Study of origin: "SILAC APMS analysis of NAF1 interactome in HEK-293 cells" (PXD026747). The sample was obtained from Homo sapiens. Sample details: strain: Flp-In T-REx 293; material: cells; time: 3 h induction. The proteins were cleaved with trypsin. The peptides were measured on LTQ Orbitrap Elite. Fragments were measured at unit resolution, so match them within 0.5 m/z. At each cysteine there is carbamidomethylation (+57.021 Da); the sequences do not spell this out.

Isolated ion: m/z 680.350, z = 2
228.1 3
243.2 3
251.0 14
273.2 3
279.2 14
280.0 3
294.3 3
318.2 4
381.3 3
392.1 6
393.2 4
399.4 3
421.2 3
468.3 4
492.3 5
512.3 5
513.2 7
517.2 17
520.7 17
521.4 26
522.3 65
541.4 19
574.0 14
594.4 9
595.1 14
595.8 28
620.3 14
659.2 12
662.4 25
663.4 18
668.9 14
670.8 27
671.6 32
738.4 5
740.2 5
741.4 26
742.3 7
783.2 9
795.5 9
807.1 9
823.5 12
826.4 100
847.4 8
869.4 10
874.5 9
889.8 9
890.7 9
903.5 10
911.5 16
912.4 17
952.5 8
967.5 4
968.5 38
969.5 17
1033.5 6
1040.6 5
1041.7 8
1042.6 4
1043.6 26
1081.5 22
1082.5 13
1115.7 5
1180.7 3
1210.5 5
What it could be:
1. MFIGGLSWDTTK[Label:2H(4)] - 65%
Measured neutral mass: 1358.685 Da
Fragment ions:
m/z 968.5: y9
m/z 671.6: parent-H2O++
m/z 741.4: y6
m/z 1081.5: y10
m/z 541.4: y10++
m/z 969.5: y9 isotope
m/z 911.5: y8
m/z 279.2: b2
m/z 251.0: a2
m/z 1082.5: y10 isotope
m/z 874.5: b8-H2O
m/z 742.3: y6 isotope
m/z 392.1: b3
m/z 468.3: y4
m/z 421.2: a4